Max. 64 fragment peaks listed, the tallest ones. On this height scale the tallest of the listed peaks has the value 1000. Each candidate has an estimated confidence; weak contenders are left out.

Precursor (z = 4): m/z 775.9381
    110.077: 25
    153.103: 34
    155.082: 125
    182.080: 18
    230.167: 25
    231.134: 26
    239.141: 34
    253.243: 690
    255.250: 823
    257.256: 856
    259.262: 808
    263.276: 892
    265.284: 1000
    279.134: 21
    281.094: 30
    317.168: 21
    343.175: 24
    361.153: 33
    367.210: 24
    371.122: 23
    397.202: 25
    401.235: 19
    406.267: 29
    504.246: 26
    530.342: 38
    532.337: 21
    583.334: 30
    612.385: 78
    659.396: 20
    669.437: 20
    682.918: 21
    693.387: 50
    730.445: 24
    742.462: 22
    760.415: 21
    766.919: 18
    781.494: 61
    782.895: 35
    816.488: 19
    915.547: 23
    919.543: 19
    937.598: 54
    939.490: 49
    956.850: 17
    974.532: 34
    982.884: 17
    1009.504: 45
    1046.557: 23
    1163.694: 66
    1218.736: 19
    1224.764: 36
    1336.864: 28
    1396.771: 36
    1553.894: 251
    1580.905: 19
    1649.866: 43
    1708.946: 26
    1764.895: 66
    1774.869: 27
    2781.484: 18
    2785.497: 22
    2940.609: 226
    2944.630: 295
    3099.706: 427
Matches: {"[+304.2071]-EAK[+304.2071]PEPMEEDLPENK[+304.2071]K[+304.2071]": "90%"}
Modified residues: a TMTpro tag on the N-terminus, a TMTpro tag on K3, a TMTpro tag on K15 and a TMTpro tag on K16; Elemental formula: C112[13C]28H230N24[15N]8O42S; Theoretical neutral mass: 3099.7268 Da; Residues the ladder does not order: E1-K3, P4-E5, P6-E8, P12-K16
Peak annotations: 612.39 (y5 2+), 1163.69 (b5), 1764.90 (b10), 937.60 (b3), 939.49 (b11 2+), 1649.87 (b9), 406.27 (a1), 1336.86 (y6), 1580.91 (y8)

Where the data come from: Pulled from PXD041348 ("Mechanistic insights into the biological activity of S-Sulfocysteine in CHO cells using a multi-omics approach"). The sample was sourced from Cricetulus griseus. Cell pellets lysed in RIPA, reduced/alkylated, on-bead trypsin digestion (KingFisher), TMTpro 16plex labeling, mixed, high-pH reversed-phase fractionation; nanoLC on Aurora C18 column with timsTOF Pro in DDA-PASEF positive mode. Digest: trypsin. Data acquired on timsTOF Pro.